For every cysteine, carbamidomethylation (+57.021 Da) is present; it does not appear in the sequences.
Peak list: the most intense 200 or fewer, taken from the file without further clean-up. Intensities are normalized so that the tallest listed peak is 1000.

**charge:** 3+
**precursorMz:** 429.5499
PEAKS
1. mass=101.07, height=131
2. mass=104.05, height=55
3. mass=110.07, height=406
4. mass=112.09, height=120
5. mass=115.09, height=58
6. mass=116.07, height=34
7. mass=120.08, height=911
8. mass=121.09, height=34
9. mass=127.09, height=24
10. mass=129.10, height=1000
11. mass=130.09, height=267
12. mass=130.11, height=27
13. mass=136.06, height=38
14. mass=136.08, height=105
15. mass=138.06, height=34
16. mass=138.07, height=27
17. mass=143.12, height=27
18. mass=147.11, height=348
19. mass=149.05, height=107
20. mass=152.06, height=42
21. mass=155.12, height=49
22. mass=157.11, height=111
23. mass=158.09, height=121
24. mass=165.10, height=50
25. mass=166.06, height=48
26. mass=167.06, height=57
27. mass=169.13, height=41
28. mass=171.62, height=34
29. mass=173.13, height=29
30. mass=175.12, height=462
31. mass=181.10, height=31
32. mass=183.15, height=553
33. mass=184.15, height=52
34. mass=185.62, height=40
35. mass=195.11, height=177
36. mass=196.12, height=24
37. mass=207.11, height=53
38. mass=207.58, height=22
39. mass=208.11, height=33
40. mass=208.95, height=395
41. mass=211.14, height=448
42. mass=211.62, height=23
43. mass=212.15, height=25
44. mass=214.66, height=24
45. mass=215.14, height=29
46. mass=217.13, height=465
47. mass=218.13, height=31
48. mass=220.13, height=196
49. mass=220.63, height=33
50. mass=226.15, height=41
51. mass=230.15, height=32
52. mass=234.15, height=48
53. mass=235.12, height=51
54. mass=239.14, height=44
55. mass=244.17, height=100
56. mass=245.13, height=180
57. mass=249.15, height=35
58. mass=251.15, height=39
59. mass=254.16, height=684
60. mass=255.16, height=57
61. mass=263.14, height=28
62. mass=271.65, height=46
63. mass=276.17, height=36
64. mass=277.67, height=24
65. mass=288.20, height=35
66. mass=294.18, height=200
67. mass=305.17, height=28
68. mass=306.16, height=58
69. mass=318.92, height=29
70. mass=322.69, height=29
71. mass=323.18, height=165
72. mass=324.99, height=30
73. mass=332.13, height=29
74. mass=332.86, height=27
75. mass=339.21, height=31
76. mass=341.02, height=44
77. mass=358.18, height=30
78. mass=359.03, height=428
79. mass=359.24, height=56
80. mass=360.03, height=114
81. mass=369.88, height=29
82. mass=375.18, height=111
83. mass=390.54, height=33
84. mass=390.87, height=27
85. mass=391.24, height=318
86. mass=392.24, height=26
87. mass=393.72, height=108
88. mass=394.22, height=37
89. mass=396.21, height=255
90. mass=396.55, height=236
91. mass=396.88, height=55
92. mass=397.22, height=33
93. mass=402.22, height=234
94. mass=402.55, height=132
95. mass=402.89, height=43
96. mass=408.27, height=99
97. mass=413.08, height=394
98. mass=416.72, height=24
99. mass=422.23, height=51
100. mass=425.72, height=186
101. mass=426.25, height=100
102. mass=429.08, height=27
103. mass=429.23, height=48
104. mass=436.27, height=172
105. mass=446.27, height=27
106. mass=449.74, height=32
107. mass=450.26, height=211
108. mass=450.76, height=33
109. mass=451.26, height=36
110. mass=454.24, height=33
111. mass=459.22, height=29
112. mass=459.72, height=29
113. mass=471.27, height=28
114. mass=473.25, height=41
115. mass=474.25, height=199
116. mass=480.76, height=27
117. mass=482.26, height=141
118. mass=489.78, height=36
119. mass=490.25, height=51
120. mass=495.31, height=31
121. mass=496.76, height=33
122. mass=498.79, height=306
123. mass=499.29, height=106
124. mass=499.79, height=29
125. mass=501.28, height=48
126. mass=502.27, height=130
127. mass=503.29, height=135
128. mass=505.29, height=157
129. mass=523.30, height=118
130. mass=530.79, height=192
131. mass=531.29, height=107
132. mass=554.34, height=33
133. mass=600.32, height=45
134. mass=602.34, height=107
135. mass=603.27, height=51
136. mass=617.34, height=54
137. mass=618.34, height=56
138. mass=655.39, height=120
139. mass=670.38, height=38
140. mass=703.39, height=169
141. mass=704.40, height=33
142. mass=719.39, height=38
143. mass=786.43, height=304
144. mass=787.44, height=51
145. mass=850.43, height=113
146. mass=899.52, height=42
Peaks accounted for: nothing assigned
Rank 1: unassigned

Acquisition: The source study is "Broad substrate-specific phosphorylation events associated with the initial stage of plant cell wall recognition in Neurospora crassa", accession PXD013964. The sample was prepared from Neurospora crassa. Acquired on Q Exactive.